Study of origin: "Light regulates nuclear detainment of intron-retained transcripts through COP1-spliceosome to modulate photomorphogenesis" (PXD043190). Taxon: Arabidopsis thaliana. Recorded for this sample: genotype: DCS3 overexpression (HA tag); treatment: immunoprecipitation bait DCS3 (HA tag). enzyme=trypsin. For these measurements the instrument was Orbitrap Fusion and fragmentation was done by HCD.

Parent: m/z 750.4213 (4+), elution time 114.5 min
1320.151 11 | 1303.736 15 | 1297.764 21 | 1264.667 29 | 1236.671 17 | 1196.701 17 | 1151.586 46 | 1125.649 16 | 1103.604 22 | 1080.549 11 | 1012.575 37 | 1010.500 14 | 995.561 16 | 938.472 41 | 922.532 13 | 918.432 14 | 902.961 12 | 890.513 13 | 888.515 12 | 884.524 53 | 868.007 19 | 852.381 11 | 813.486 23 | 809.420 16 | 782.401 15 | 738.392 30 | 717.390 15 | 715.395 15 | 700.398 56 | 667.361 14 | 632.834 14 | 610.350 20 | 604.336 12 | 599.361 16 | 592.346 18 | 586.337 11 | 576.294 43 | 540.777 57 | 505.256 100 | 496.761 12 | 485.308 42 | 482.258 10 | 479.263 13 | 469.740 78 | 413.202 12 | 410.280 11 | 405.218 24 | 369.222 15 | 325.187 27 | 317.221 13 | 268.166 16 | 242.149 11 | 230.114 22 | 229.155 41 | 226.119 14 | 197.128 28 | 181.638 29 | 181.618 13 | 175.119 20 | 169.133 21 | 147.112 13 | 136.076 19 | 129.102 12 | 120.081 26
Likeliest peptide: RPQEVGAAEAAALPVAGLTALQALTNPAGLK
Posterior probability: 99%
Modifications: none | Theoretical neutral mass: 2997.6611 Da | Precursor error: -1.7 ppm | Share of listed intensity explained: 67% | Backbone bonds with an ion: 19 of 30 | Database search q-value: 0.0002 | Precursor neutral mass: 2997.656 Da | Residues whose order the peaks leave open: R1-G6, P14-L18, P27-A28, G29-L30
What each peak is: y1-H2O = 129.102; y1 = 147.112; internal PV-CO = 169.133; internal PV = 197.128; internal PQ = 226.119; internal LQ = 242.149; internal PVA = 268.166; y3 = 317.221; internal PVAG = 325.187; b8^2+ = 405.218; b9^2+ = 469.740; y5 = 485.308; b10^2+ = 505.256; b11^2+ = 540.777; b12^2+ = 576.294; y6 = 599.361; b13^2+ = 632.834; b6 = 667.361; y7 = 700.398; b7 = 738.392; b8 = 809.420; y8 = 813.486; y18^2+ = 868.007; y9 = 884.524; b9 = 938.472; y10-NH3 = 995.561; y10 = 1012.575; b11 = 1080.549; y11 = 1125.649; b12 = 1151.586; y12 = 1196.701; a13 = 1236.671; b13 = 1264.667; y13 = 1297.764